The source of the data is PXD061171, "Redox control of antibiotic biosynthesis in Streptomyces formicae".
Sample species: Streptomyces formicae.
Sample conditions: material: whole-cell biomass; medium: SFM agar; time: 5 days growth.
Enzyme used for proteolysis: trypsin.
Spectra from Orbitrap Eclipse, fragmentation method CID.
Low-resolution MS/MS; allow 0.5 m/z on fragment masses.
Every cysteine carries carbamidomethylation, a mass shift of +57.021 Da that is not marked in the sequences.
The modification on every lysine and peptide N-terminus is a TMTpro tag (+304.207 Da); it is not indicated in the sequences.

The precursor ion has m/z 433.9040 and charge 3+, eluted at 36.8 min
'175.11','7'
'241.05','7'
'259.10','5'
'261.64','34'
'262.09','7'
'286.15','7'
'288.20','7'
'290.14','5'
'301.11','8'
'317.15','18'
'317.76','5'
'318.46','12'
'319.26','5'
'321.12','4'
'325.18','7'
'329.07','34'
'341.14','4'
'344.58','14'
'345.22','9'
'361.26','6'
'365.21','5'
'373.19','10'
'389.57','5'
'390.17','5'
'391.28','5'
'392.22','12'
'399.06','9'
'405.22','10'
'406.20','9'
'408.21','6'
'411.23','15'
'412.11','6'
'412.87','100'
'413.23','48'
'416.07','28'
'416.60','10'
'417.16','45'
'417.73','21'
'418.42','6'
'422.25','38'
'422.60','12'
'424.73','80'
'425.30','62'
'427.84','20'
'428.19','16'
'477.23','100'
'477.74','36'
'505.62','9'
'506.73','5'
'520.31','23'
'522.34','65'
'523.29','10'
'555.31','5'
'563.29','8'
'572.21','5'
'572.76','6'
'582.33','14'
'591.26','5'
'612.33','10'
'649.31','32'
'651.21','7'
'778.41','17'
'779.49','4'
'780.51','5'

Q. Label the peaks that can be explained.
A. 175.11 (y1 +R); 288.20 (y2 +L); 425.30 (y3 +H); 522.34 (y4 +P); 261.64 (y4++); 780.51 (y6 +EE); 392.22 (b1 +S); 520.31 (b2 +Q); 649.31 (b3 +E); 778.41 (b4 +E); 563.29 (b7++ +PHL); 408.21 (y3-NH3); 317.15 (y5-H2O++); 428.19 (precursor-H2O+++); 523.29 (y4 isotope); 779.49 (b4 isotope)

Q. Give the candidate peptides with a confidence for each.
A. SQEEPHLR, 99%

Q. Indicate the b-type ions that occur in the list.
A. b1, b2, b3, b4 and b7.

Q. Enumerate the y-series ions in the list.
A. y1, y2, y3, y4 and y6.

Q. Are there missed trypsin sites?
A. The peptide contains none.

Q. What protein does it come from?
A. Monooxygenase (KY5_6671c, A0A291QIZ0), residues 2 to 9.